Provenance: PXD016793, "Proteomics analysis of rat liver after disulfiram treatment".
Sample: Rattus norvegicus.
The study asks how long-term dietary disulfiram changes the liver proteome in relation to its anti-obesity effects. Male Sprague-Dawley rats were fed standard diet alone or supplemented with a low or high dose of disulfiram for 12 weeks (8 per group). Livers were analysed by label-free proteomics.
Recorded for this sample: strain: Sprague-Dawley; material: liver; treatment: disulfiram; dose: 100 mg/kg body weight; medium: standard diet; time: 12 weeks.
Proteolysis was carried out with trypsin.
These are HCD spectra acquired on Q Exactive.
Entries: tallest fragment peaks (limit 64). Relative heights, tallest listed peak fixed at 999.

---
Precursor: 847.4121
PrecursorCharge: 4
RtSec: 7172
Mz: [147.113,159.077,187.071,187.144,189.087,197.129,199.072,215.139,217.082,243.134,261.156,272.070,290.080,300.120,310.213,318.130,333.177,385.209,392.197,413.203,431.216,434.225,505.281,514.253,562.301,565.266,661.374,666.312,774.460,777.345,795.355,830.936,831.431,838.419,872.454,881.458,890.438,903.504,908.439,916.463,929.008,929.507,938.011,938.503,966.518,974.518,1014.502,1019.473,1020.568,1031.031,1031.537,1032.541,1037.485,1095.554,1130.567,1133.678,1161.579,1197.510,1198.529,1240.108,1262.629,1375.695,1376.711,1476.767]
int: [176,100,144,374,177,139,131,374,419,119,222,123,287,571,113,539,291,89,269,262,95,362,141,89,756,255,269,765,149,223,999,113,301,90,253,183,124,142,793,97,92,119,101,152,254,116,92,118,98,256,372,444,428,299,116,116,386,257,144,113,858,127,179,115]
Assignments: 147.113: y1+; 333.177: y3+; 434.225: y4+; 565.266: y5+; 666.312: y6+; 795.355: y7+; 908.439: y8+; 1037.485: y9+; 1197.510: y10+; 215.139: b2+; 1020.568: b9+; 1133.678: b10+; 505.281: b13+++; 830.936: b14++; 881.458: b15++; 938.011: b16++; 966.518: b17++; 1031.031: b18++; 1095.554: b19++; 1240.108: b21++; 777.345: y7-H2O+; 890.438: y8-H2O+; 1019.473: y9-H2O+; 197.129: b2-H2O+; 310.213: b3-H2O+; 903.504: b8-H2O+; 872.454: b15-H2O++; 929.008: b16-H2O++; 929.507: b16-NH3++; 187.144: a2+; 159.077: int. TG; 187.071: int. GE; 243.134: int. EL; 272.070: int. EC(+57.02)-H2O; 290.080: int. EC(+57.02); 1031.537: b18++ isotope
Match: LTITYGSK(+57.02)VIHNEFTLGEEC(+57.02)ELETMTGEK (prob. 45%) or LTITYGSKVIH(+57.02)NEFTLGEEC(+57.02)ELETMTGEK (prob. 20%)
The site of the modification is ambiguous.